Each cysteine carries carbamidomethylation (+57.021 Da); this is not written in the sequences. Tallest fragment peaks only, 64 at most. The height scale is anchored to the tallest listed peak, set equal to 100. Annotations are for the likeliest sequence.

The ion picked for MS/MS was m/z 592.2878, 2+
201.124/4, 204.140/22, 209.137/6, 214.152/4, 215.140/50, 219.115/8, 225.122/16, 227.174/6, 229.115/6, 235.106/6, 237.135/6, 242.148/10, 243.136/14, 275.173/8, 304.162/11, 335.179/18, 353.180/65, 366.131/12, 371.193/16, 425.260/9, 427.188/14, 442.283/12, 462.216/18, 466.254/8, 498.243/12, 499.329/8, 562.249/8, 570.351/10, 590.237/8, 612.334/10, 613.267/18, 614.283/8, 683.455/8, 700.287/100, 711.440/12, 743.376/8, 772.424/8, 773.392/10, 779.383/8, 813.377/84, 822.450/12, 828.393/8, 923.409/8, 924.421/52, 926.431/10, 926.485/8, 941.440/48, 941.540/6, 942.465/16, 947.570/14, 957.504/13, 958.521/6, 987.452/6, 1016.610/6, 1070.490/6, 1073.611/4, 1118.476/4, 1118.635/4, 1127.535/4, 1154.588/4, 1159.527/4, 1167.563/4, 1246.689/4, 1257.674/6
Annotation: 700.29 y6, 813.38 y7, 353.18 b3-H2O, 924.42 y8-NH3, 215.14 a2, 941.44 y8, 613.27 y5, 335.18 y3, 462.22 y8-H2O++, 371.19 b3, 225.12 b2-H2O, 243.14 b2, 366.13 internal SDY, 498.24 y4, 242.15 internal IQ, 201.12 internal LS
Candidates, best first:
1. EIQLSDYMGK, probability 0.99
Modified residues: none
Elemental formula: C51H82N12O18S
Intensity explained: 58%
Residues the ladder does not order: E1-I2, M8-K10

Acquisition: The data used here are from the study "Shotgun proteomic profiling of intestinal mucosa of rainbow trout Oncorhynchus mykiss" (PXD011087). Sampled organism(s): Oncorhynchus mykiss. Conditions of this sample: material: posterior intestinal mucosa; treatment: mock exposure (sterile tryptic soya broth); time: 3 days post exposure; extract: FASP tryptic digest. The digestion used trypsin. These spectra were measured on TripleTOF 5600.